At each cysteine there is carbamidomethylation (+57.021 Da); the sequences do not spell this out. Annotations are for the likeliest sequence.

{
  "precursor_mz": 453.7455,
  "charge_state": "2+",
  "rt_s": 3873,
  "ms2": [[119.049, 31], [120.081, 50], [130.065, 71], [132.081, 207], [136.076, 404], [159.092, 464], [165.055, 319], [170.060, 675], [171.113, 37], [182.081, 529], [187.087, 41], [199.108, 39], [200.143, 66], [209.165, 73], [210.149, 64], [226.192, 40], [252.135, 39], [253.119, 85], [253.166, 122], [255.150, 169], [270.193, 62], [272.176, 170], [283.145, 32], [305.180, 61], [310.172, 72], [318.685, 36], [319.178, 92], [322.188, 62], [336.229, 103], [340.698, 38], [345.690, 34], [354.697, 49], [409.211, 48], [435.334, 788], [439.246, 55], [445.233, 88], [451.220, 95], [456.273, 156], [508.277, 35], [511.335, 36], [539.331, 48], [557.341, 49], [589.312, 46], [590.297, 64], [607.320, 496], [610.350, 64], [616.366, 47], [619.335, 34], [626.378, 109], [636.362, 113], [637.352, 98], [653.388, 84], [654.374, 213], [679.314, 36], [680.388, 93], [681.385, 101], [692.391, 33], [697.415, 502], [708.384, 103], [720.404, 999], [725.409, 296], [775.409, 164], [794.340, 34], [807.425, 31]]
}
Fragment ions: 182.08 y1 +Y, 253.12 y2 +A, 451.22 y4 +PT, 607.32 y5 +R, 720.40 y6 +L, 456.27 b3 +WLR, 654.37 b5 +PT, 725.41 b6 +A, 589.31 y5-H2O, 590.30 y5-NH3, 439.25 b3-NH3, 636.36 b5-H2O, 637.35 b5-NH3, 318.69 b5-H2O++, 319.18 b5-NH3++, 708.38 b6-NH3, 354.70 b6-NH3++, 272.18 a2, 626.38 a5, 697.42 a6, 445.23 parent-NH3++, 171.11 PT-CO internal, 199.11 PT internal, 270.19 LR internal, 136.08 Imm-Y, 159.09 Imm-W
Likeliest peptide: WLRPTAY, secure, 99%
Elemental formula: C44H63N11O10
Matched intensity: 57%
Bonds covered: 5 of 6
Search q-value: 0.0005
From protein: Possible iron-regulated short-chain dehydrogenase/reductase (Rv3224, O05842)
Protein positions: 156-162
Neutral mass: 905.476 Da
Residues the ladder does not order: P4-T5

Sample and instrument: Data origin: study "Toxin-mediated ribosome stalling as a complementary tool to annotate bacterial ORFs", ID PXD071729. The sample was sourced from Mycobacterium tuberculosis H37Rv. The sample was digested using trypsin. For these measurements the instrument was Orbitrap Eclipse.